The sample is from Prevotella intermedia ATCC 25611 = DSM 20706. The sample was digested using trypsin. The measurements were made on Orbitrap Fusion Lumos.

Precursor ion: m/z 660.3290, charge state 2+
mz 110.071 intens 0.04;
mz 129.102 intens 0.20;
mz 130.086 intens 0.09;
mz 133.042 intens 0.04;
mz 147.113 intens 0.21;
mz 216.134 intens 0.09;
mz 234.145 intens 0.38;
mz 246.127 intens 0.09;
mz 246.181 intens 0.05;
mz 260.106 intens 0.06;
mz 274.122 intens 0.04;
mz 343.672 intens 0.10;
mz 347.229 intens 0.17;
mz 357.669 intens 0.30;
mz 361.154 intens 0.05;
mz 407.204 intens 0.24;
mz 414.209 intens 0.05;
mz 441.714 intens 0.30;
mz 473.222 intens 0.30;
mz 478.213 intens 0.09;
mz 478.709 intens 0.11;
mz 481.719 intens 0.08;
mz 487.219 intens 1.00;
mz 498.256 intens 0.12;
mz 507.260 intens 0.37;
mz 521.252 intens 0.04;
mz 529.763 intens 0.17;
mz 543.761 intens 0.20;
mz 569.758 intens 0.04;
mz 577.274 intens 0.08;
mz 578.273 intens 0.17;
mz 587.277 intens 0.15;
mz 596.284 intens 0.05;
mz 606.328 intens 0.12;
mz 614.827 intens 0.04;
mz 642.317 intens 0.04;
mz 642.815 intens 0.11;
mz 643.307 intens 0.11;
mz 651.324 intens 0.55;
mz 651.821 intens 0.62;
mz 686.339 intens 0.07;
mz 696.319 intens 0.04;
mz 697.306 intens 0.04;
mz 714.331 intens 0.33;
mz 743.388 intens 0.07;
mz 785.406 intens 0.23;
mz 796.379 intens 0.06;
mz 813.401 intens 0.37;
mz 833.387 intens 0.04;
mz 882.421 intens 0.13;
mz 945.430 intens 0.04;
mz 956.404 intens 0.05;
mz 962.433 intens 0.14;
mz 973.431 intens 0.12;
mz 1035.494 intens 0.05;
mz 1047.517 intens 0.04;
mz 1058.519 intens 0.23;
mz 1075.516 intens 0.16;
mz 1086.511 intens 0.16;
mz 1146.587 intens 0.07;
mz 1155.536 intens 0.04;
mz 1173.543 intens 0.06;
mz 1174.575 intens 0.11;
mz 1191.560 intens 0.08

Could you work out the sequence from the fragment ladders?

For the precursor at m/z 660.3290 in charge state 2+, the neutral mass is 1318.643 Da.

y ladder from the C-terminus, baseline water + proton = 19.018:
y1 147.113: +128.095 = K
y2 234.145: +87.032 = S
y3 347.229: +113.084 = L/I
y4 507.260: +160.031 = C(+57.02)
y5 606.328: +99.068 = V
y6 743.388: +137.060 = H
y8 1035.494: +292.106 = tentatively E + Y, order unknown
Subtract the last y ion from the whole peptide (MH+): 284.16 = tentatively Q + R, order unknown

The b series is read from the N-terminus and starts from a proton (1.007):
b(n) 414.209: +413.202 = residues left unassigned
b(n) 577.274: +163.065 = Y
b(n) 714.331: +137.057 = H
b(n) 813.401: +99.070 = V
b(n) 973.431: +160.030 = C(+57.02)
b(n) 1086.511: +113.080 = L/I
b(n) 1173.543: +87.032 = S
Mass difference, last b ion to MH+ minus H2O: 128.10 = K

b 414.209 plus y 1035.494 differs from the neutral mass plus two protons by 129.05 = E

Partial sequence: [gap 284.16]EYHVC[+57.0215]LSK. Any L could be I.

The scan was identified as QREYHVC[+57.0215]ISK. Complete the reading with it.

284.16 = QR (calculated 284.160)
The peptide's calculated mass is 1318.645 Da.

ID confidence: almost certain
Fragment assignments:
110.071  imm H
129.102  y1-H2O
130.086  y1-NH3
133.042  imm C(cam)
147.113  y1
216.134  y2-H2O
234.145  y2
246.127  C[+57.0215]I-CO internal
260.106  VC[+57.0215] internal
274.122  C[+57.0215]I internal
347.229  y3
357.669  b5(2+)
361.154  C[+57.0215]IS internal
407.204  b6(2+)
414.209  b3
478.213  b7-H2O(2+)
478.709  b7-NH3(2+)
487.219  b7(2+)
507.260  y4
543.761  b8(2+)
577.274  b4
578.273  b9-H2O(2+)
587.277  b9(2+)
606.328  y5
651.324  precursor-H2O(2+)
651.821  precursor-NH3(2+)
686.339  a5
696.319  b5-H2O
697.306  b5-NH3
714.331  b5
743.388  y6
785.406  a6
796.379  b6-NH3
813.401  b6
945.430  a7
956.404  b7-NH3
973.431  b7
1035.494  y8
1058.519  a8
1086.511  b8
1155.536  b9-H2O
1173.543  b9
1174.575  y9-NH3